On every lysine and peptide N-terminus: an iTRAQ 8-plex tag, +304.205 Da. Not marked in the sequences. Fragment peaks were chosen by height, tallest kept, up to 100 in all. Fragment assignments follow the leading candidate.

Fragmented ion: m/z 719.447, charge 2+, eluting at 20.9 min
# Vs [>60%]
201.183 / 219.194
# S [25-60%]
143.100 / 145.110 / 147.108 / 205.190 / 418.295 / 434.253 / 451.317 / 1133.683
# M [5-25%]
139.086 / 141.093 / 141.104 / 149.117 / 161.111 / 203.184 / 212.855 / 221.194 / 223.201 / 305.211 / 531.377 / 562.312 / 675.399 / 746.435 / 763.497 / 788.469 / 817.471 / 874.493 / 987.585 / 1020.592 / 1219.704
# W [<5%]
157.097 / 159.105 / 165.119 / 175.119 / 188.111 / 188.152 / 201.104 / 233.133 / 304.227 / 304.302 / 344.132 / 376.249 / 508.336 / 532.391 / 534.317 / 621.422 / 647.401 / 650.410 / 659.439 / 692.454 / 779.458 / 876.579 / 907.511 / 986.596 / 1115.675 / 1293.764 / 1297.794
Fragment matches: 451.317 = y1, 621.422 = y3, 692.454 = y4, 763.497 = y5, 876.579 = y6, 434.253 = b1, 562.312 = b2, 675.399 = b3, 746.435 = b4, 817.471 = b5, 874.493 = b6, 534.317 = a2, 647.401 = a3, 305.211 = cleaved tag
Match: EQLAAGLK [0.99]
Chemical formula: C50[13C]14H112N16[15N]2O18 | Calculated mass: 1436.8812 Da | Intensity explained: 24% | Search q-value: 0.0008 | From protein: Aspartate aminotransferase (A0A3Q1GDW7) | Protein's organism: Acanthochromis polyacanthus | Neutral mass: 1436.879 Da

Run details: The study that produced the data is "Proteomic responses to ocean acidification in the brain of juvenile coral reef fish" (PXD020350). Origin (species): Acanthochromis polyacanthus. Conditions of this sample: material: whole brain; time: juvenile, 5 weeks old; extract: protein, tryptic peptides, SCX fractionated; mixed channels: control and elevated CO2 (short-term, long-term, inter-generational) for sensitive and tolerant parental phenotypes. Peptides were generated by digestion with trypsin. The peptides were measured on Q Exactive HF.